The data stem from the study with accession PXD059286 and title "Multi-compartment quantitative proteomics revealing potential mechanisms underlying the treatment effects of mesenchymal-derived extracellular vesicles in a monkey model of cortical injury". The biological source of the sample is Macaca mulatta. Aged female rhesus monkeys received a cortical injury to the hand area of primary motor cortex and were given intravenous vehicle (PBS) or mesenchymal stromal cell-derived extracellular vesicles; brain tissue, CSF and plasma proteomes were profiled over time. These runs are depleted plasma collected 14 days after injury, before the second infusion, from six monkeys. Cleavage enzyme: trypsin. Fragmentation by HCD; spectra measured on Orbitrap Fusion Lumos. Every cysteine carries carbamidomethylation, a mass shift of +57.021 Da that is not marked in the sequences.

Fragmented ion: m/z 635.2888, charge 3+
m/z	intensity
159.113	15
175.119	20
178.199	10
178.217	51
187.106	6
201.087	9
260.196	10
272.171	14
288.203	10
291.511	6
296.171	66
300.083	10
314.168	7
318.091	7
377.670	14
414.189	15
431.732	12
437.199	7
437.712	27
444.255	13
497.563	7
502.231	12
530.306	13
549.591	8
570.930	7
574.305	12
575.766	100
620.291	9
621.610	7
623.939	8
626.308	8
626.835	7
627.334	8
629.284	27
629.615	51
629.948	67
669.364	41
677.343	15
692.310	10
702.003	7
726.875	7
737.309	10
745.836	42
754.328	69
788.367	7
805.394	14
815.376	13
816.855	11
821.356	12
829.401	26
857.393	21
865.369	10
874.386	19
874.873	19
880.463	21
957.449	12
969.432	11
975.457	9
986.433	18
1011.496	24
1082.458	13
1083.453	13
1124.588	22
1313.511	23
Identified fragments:
175.119	y(1) +R
272.171	y(2) +P
296.171	y(4)^2+ +YR
437.712	y(7)^2+ +N(-17.03)GE
502.231	y(8)^2+ +E
575.766	y(9)^2+ +F
745.836	y(12)^2+ +PQD
497.563	y(12)^3+
549.591	y(13)^3+ +R
414.189	b(3) +CPR
754.328	b(6) +PQD
377.670	b(6)^2+
1313.511	b(11)
816.855	b(13)^2+ +YR
865.369	b(14)^2+ +P
574.305	y(4)-17
857.393	y(7)-17
986.433	y(8)-17
815.376	y(13)-17^2+
737.309	b(6)-17
629.284	parent-18^3+
629.615	parent-17^3+
629.948	parent-17^3+ isotope
ID: CPRPQDFEN(-17.03)GEYRPR, probability 0.70